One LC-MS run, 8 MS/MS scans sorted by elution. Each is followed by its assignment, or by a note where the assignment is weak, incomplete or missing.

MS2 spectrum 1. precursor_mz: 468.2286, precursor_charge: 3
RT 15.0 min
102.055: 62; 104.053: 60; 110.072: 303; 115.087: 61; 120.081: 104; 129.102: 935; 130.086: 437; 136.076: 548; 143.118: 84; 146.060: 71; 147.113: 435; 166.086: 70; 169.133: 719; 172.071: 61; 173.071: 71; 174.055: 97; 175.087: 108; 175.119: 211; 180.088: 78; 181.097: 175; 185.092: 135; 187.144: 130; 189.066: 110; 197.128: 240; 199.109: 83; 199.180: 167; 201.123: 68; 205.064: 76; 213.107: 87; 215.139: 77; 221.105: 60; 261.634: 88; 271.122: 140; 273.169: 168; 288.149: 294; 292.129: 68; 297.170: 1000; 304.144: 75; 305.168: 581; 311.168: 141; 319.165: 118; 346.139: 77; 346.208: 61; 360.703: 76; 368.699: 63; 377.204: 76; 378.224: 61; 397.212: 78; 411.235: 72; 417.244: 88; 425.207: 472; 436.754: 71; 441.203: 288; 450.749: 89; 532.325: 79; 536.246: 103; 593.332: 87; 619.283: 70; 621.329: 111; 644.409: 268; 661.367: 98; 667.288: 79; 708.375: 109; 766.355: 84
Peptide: MRHPVVM[Oxidation]GNW[Dioxidation]K
Conf.: 85%
Fragment assignments: y1-H2O+ (129.10) | b3+ (425.21) | y1-NH3+ (130.09) | y1+ (147.11) | immonium H (110.07) | b2+ (288.15) | b5++ (311.17) | b2-NH3+ (271.12) | b5+ (621.33) | y4+ (536.25) | b4++ (261.63) | b3++ (213.11) | a5+ (593.33) | a3+ (397.21) | b6++ (360.70) | y5-CH4SO+ (619.28) | immonium M (104.05)

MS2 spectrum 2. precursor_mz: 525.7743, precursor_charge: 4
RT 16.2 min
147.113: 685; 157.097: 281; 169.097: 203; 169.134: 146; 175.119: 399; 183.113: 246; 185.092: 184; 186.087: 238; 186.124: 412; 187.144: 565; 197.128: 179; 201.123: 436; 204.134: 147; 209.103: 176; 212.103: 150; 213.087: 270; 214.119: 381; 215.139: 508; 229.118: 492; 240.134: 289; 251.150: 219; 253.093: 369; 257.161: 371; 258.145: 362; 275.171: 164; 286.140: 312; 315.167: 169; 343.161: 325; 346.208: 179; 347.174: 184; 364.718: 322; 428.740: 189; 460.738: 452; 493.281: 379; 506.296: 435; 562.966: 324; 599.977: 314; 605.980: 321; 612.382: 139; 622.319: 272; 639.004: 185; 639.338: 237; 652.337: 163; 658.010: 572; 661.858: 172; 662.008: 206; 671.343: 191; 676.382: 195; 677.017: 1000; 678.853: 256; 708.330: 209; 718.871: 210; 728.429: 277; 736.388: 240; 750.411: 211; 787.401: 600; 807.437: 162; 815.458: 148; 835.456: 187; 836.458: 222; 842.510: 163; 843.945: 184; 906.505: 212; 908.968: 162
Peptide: AGGVELHDTK[Carbamidomethyl]EGVKEFAQK
Conf.: 40%
Alternative assignments: AGGVELHDTKEGVK[Carbamidomethyl]EFAQK (15%); AGGVELHDTKE[Carbamidomethyl]GVKEFAQK (5%); AGGVELHD[Carbamidomethyl]TKEGVKEFAQK (5%)
The site of the modification is ambiguous.
Fragment assignments, taking the likeliest candidate: y18+++ (677.02) | y1+ (147.11) | y13++ (787.40) | y17+++ (658.01) | int GGV (214.12) | y4+ (493.28) | y2-H2O+ (257.16) | y2-NH3+ (258.15) | int GGVE (343.16) | y14+++ (562.97) | y15+++ (605.98) | int GVE (286.14) | y5+ (622.32) | b3+ (186.09) | y16+++ M+1 (639.34) | y8+ (906.51) | y6+ (750.41) | y12++ (718.87) | y16+++ (639.00) | int FAQ (347.17) | y14++ (843.95) | y3+ (346.21) | y2+ (275.17)

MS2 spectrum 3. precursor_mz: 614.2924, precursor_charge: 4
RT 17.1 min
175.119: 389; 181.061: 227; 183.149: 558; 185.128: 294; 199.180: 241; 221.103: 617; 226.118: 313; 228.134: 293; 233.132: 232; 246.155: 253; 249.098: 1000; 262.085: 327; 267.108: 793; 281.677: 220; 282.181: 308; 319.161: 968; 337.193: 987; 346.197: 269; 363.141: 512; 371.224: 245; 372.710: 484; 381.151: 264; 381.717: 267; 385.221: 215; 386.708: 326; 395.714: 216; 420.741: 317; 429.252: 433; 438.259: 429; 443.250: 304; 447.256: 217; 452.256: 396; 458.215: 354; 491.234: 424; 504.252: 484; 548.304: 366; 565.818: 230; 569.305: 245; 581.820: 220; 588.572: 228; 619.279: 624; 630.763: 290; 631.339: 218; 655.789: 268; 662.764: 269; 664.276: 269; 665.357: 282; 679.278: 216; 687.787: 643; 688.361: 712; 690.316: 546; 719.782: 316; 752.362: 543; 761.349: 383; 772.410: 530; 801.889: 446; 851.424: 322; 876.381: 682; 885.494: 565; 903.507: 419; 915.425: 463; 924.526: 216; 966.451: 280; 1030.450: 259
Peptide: EHNKPIALINMM[Dioxidation]DYGM[Oxidation]TKGDK
Conf.: 80%
Alternative assignments: EHNKPIALINM[Dioxidation]MDYGM[Oxidation]TKGDK (10%)
The site of the modification is ambiguous.
Fragment assignments, taking the likeliest candidate: b2-H2O+ (249.10) | y3+ (319.16) | b2+ (267.11) | y7-CH4SO+ (688.36) | y12-CH4SO++ (687.79) | b8-H2O+ (885.49) | y7+ (752.36) | b7-H2O+ (772.41) | b3-H2O+ (363.14) | y8+ (915.43) | b4-H2O+ (491.23) | b8+ (903.51) | b8++ (452.26) | y5+ (548.30) | y8++ (458.22) | b7-H2O++ (386.71) | y8-CH4SO+ (851.42) | y12++ (719.78) | int PIA (282.18) | b8-H2O++ (443.25) | int IA (185.13) | int IN (228.13) | y11-CH4SO++ (630.76) | y9-CH4SO+ (966.45) | y11++ (662.76) | b3+ (381.15) | y9+ (1030.45) | b10++ (565.82) | b11++ (631.34) | y4+ (447.26) | b7++ (395.71)

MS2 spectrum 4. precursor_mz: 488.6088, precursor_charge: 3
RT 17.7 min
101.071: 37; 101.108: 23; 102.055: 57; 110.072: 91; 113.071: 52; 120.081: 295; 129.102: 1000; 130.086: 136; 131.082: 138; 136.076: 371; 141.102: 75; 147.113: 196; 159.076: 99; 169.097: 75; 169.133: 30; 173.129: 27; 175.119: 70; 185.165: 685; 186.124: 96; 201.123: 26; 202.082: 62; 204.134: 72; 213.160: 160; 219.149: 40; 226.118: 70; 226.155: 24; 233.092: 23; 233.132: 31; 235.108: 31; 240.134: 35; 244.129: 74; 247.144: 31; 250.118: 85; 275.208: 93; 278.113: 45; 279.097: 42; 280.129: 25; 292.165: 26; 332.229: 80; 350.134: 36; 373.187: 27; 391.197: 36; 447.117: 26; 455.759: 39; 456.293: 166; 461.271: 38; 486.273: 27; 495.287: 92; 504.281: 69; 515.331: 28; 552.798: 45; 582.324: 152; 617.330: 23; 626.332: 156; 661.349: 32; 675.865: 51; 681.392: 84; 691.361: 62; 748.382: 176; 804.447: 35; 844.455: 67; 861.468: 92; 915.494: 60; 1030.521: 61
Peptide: IVFDKISAEEK[Carbamidomethyl]K
Conf.: 65%
Alternative assignments: IVFDKISAEE[Carbamidomethyl]KK (10%)
The site of the modification is ambiguous.
Fragment assignments, taking the likeliest candidate: y1-H2O+ (129.10) | a2+ (185.17) | immonium F (120.08) | y1+ (147.11) | y6+ (748.38) | b2+ (213.16) | y10++ (626.33) | y1-NH3+ (130.09) | y7+ (861.47) | y8++ (495.29) | y2+ (332.23) | int FDKI (504.28) | immonium E (102.06) | y11++ (675.87) | y9++ (552.80) | y3+ (461.27) | int FDK (391.20) | y5+ (661.35) | immonium K (101.11) | y10-H2O++ (617.33)

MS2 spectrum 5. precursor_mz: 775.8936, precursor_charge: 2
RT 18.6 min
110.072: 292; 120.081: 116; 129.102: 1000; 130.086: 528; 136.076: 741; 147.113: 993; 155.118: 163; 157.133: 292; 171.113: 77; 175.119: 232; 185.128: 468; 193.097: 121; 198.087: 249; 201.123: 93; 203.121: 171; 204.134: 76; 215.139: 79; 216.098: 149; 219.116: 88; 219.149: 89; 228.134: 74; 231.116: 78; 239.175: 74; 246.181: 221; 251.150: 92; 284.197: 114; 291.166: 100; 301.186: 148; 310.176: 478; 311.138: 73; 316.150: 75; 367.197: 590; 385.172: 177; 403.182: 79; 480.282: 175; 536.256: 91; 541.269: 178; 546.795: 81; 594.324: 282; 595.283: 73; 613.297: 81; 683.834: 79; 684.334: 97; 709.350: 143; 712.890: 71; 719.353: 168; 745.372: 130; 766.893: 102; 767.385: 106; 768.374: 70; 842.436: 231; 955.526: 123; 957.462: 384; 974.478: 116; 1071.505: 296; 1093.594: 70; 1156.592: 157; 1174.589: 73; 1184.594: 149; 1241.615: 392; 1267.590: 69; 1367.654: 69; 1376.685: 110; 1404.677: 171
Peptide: IAVADRTDN[Deamidated]NLGYK
Conf.: 99%
Fragment assignments: y1-H2O+ (129.10) | y1+ (147.11) | immonium Y (136.08) | y3+ (367.20) | y1-NH3+ (130.09) | y2+ (310.18) | b2+ (185.13) | b12+ (1241.62) | b9+ (957.46) | b10+ (1071.51) | a2+ (157.13) | y5+ (594.32) | b8+ (842.44) | y9++ (541.27) | y4+ (480.28) | b13+ (1404.68) | y13++ (719.35) | a11+ (1156.59) | b11+ (1184.59) | y6+ (709.35) | b3+ (284.20) | a13+ (1376.69) | parent-NH3++ (767.39) | parent-H2O++ (766.89) | y12++ M+1 (684.33) | b10++ (536.26) | y12++ (683.83) | int AV (171.11) | int NL (228.13) | y11+ (1267.59)

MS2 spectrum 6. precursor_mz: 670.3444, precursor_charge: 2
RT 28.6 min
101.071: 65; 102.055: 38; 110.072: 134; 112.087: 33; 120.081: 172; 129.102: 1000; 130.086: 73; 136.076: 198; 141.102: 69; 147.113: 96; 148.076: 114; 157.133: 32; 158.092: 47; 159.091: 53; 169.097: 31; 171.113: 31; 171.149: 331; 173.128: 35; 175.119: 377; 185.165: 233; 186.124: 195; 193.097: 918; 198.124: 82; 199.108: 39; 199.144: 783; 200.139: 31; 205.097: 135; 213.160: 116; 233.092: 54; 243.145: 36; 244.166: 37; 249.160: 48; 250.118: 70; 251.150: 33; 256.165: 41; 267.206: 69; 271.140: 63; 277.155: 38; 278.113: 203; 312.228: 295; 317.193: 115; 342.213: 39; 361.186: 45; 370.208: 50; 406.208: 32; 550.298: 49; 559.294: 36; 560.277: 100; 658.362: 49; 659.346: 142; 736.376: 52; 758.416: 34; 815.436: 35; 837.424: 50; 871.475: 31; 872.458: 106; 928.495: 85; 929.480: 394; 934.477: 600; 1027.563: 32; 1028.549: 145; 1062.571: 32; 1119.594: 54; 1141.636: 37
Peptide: [Carbamidomethyl]-YGKPTWFIDR
Conf.: 85%
Fragment assignments: a1+ (193.10) | y7+ (934.48) | y1+ (175.12) | b2+ (278.11) | immonium Y (136.08) | immonium F (120.08) | a2+ (250.12) | y9+ (1119.59) | immonium W (159.09) | y5+ (736.38) | y6+ (837.42) | y4+ (550.30) | y1-NH3+ (158.09) | immonium R-NH3 (112.09) | b3+ (406.21) | y8+ (1062.57)

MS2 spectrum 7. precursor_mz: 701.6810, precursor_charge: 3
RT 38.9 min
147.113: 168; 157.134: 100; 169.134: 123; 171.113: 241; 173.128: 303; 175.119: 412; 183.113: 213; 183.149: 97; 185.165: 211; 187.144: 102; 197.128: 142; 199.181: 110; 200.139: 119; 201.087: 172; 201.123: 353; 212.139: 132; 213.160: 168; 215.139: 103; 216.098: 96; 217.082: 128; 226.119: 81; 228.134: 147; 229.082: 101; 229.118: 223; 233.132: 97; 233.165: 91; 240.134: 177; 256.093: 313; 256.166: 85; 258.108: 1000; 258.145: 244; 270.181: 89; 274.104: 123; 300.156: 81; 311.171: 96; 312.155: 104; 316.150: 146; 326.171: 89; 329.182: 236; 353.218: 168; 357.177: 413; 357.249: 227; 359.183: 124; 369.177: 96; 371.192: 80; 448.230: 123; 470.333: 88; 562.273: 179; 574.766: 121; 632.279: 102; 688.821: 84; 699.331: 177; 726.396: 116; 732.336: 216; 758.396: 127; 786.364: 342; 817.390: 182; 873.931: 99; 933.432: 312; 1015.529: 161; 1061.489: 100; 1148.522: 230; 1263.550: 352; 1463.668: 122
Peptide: GAEVIGISIDSQFSHNAW[Oxidation]R
Conf.: 75%
Fragment assignments: b3+ (258.11) | b4+ (357.18) | y1+ (175.12) | int IS (201.12) | y10+ (1263.55) | y6+ (786.36) | y7+ (933.43) | int IS-CO (173.13) | int GIS (258.15) | int IG (171.11) | a4+ (329.18) | y9+ (1148.52) | int EV (229.12) | y12++ (732.34) | int IS-H2O (183.11) | int VI-CO (185.17) | y14++ (817.39) | y4+ (562.27) | y5+ (699.33) | int GIS-H2O (240.13) | int AE (201.09) | int VI (213.16) | int SID (316.15) | y2-H2O+ (359.18) | y3+ (448.23) | y12+ (1463.67) | y9++ (574.77) | y10++ (632.28) | y8+ (1061.49) | y15++ (873.93) | int SQ (216.10) | int VIG (270.18) | y11++ (688.82) | int AEV (300.16)

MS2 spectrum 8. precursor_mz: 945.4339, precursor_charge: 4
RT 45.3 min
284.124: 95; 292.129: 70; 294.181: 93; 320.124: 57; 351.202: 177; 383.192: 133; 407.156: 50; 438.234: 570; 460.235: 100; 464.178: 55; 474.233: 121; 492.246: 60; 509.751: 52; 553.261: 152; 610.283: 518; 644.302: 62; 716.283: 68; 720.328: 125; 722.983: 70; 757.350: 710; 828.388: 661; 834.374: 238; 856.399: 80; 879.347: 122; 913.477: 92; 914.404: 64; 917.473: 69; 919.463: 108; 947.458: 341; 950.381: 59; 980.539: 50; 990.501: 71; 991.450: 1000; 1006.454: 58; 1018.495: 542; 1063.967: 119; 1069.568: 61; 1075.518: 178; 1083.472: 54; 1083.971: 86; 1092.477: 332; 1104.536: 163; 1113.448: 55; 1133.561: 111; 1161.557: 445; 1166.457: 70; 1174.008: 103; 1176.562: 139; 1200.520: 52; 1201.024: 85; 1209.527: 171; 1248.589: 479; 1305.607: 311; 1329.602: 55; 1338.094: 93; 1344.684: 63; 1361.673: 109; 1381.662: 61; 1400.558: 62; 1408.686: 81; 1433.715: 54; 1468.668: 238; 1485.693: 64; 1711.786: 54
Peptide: FADRTENLAGTEYKDN[Deamidated]GQDGYALSGIYAFGDSGFK
Conf.: 90%
Alternative assignments: FADRTENLAGTEYKDNGQ[Deamidated]DGYALSGIYAFGDSGFK (10%)
The site of the modification is ambiguous.
Fragment assignments, taking the likeliest candidate: y9+ (991.45) | y7+ (757.35) | y8+ (828.39) | y4+ (438.23) | b9+ (1018.50) | y6+ (610.28) | y12+ (1248.59) | y11+ (1161.56) | b8+ (947.46) | b20++ (1092.48) | b12+ (1305.61) | b7+ (834.37) | b13+ (1468.67) | b10+ (1075.52) | y3+ (351.20) | b22++ (1209.53) | y10+ (1104.54) | y5+ (553.26) | b11+ (1176.56) | b6+ (720.33) | b8++ (474.23) | b19++ (1063.97) | y13+ (1361.67) | a8+ (919.46) | b21++ (1174.01) | y2+ (294.18) | b25++ (1338.09) | b20-NH3++ (1083.97) | b22-NH3++ (1201.02) | b15++ (856.40) | a9+ (990.50) | int GYA (292.13) | b12-H2O++ (644.30) | b18++ (1006.45) | int FGD (320.12) | int QDGY (464.18) | b20-H2O++ (1083.47) | b15+ (1711.79) | b22-H2O++ (1200.52) | b9++ (509.75) | int DGYA (407.16)

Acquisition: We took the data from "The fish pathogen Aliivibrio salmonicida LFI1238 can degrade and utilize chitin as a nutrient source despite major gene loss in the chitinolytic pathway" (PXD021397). The sample under study is from Aliivibrio salmonicida LFI1238. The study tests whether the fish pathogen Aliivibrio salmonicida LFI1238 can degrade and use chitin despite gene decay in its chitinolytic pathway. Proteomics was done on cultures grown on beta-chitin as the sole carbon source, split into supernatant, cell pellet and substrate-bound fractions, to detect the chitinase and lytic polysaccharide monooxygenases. Conditions of this sample: strain: LFI1238; medium: minimal medium with 1% beta-chitin as sole carbon source; time: mid-exponential phase. Digestion was done with trypsin. Instrument: Q Exactive, HCD.